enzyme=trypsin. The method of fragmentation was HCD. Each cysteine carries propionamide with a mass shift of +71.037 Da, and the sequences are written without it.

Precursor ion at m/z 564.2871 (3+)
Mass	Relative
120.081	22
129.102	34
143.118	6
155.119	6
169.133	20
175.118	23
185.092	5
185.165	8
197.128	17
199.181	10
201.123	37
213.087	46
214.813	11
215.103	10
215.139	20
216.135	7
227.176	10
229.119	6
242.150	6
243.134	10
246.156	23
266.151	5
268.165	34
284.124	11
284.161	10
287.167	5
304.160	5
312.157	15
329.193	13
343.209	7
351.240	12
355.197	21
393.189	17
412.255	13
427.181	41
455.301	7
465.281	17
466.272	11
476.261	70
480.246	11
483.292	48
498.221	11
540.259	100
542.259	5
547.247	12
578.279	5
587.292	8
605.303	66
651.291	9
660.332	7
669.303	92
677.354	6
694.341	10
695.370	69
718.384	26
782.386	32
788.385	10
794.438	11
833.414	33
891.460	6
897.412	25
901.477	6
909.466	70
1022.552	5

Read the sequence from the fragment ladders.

The precursor m/z of 564.2871 at charge 3+ translates to a neutral mass of 1689.839 Da.

y ions read from the C-terminal end; the starting point is water plus a proton (19.018):
y1 175.118: +156.100 = R
y2 246.156: +71.038 = A
y3 393.189: +147.033 = M(+15.99)
y4 540.259: +147.070 = F
y5 669.303: +129.044 = E
y6 782.386: +113.083 = L/I
y7 897.412: +115.026 = D
From the final y ion to the full peptide (MH+): 793.43 = residues left unassigned

Series: b; read from: N-terminus; start: a proton (1.007):
b2 216.135: +215.128 = possibly K + S (order not shown)
b4 412.255: +196.120 = possibly P + V (order not shown)
b5 483.292: +71.037 = A
b7 695.370: +212.078 = possibly D + P (order not shown)
b8 794.438: +99.068 = V
b9 909.466: +115.028 = D
b10 1022.552: +113.086 = L/I

Together the steps give <215.128><196.120>A<212.078>VDLEFM(+15.99)AR, with each open stretch written as its mass. Any L could be I.

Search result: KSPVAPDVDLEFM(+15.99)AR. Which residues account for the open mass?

KS weighs 215.127, for the gap of 215.128.
PV weighs 196.121, for the gap of 196.120.
PD weighs 212.080, for the gap of 212.078.
The whole peptide comes to 1689.840 Da, against 1689.839 measured.

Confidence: 99%
Identified fragments: 120.081 (Imm-F) | 169.133 (internal PV-CO) | 175.118 (y1) | 185.092 (internal SP) | 197.128 (internal PV) | 201.123 (internal DL-CO) | 213.087 (internal PD) | 215.103 (internal DV) | 215.139 (internal LE-CO) | 216.135 (b2) | 229.119 (internal DL) | 242.150 (b5²⁺) | 243.134 (internal LE) | 246.156 (y2) | 266.151 (internal SPV-H2O) | 268.165 (internal PVA) | 284.124 (internal APD) | 284.161 (internal SPV) | 312.157 (internal PDV) | 329.193 (y3-CH4SO) | 355.197 (internal SPVA) | 393.189 (y3) | 412.255 (b4) | 427.181 (internal PDVD) | 465.281 (b5-H2O) | 476.261 (y4-CH4SO) | 480.246 (internal PVAPD) | 483.292 (b5) | 540.259 (y4) | 547.247 (y9-H2O²⁺) | 605.303 (y5-CH4SO) | 651.291 (y5-H2O) | 669.303 (y5) | 695.370 (b7) | 718.384 (y6-CH4SO) | 782.386 (y6) | 794.438 (b8) | 833.414 (y7-CH4SO) | 891.460 (b9-H2O) | 897.412 (y7) | 909.466 (b9) | 1022.552 (b10)